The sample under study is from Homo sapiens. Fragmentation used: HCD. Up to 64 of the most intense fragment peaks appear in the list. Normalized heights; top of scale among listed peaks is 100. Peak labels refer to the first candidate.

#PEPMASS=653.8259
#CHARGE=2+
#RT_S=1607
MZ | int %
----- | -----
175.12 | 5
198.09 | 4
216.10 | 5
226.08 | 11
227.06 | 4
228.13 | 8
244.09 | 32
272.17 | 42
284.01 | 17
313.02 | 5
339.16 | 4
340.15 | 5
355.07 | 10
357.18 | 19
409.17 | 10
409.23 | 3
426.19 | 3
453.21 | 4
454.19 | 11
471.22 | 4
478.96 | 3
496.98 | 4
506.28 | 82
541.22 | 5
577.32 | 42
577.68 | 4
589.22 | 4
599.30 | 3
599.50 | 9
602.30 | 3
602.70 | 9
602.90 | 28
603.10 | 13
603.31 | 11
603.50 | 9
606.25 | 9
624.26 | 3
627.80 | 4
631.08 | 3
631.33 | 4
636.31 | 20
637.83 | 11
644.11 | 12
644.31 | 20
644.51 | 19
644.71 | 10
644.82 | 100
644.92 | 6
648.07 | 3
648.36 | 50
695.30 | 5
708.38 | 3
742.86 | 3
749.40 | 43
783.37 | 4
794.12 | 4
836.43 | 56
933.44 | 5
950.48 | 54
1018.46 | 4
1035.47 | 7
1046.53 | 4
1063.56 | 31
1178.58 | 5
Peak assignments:
  175.12 y1 +R
  272.17 y2 +P
  409.23 y3 +H
  506.28 y4 +P
  577.32 y5 +A
  648.36 y6 +A
  749.40 y7 +T
  836.43 y8 +S
  950.48 y9 +N
  1063.56 y10 +L
  1178.58 y11 +D
  244.09 b2 +QD
  357.18 b3 +L
  471.22 b4 +N
  631.33 y6-NH3
  933.44 y9-NH3
  1046.53 y10-NH3
  226.08 b2-H2O
  227.06 b2-NH3
  339.16 b3-H2O
  340.15 b3-NH3
  453.21 b4-H2O
  454.19 b4-NH3
  541.22 b5-NH3
  783.37 b8-H2O
  1018.46 b10-NH3
  216.10 a2
  644.82 precursor-H2O^2
  228.13 internal-LN
Leading candidate: QDLNSTAAPHPR
P(correct): 0.99
Other candidates: nothing close
Modified residues: none | Elemental formula: C54H87N19O19 | Calculated monoisotopic mass: 1305.6426 Da | Bonds covered: 11 of 11 | From protein: Snurportin-1 (SNUPN, O95149) | Protein positions: 16-27